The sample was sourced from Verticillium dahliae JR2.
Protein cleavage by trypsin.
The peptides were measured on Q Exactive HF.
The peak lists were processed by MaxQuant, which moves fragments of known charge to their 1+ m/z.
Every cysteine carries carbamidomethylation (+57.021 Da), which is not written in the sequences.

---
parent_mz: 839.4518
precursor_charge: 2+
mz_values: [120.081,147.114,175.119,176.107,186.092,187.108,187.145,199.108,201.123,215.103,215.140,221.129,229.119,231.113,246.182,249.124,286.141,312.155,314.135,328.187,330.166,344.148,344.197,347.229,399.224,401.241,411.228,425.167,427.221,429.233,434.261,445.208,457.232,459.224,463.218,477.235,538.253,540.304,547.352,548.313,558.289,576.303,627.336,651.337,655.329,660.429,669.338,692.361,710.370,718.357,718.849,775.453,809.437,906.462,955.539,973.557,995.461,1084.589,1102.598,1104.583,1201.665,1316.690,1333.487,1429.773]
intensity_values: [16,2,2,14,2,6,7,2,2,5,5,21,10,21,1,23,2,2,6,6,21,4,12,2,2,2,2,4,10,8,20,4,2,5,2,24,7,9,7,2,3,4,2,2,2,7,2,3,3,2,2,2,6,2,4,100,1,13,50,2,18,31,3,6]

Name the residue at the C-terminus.
Lysine, written K.

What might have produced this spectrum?
FTLDVEPTDLISTVK [confident]

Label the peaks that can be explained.
| m/z | ion |
|---|---|
| 120.08 | immonium F |
| 147.11 | y1 |
| 187.11 | int(DV-CO) |
| 187.15 | int(TL-CO) |
| 199.11 | int(PT) |
| 201.12 | int(IS) |
| 215.10 | int(DV) |
| 215.14 | int(TL) |
| 221.13 | a2 |
| 229.12 | int(LD) |
| 231.11 | b2-H2O |
| 246.18 | y2 |
| 249.12 | b2 |
| 312.16 | int(TLD-H2O) |
| 314.14 | int(PTD) |
| 328.19 | int(LDV) |
| 330.17 | int(TLD) |
| 344.15 | int(DVE) |
| 344.20 | b3-H2O |
| 347.23 | y3 |
| 401.24 | int(ISTV) |
| 427.22 | int(VEPT) |
| 429.23 | int(TLDV) |
| 434.26 | y4 |
| 457.23 | int(LDVE) |
| 459.22 | b4-H2O |
| 477.24 | b4 |
| 540.30 | int(PTDLI) |
| 558.29 | b5-H2O |
| 576.30 | b5 |
| 627.34 | int(PTDLIS) |
| 660.43 | y6 |
| 775.45 | y7 |
| 955.54 | y9-H2O |
| 973.56 | y9 |
| 1084.59 | y10-H2O |
| 1102.60 | y10 |
| 1201.67 | y11 |
| 1316.69 | y12 |
| 1429.77 | y13 |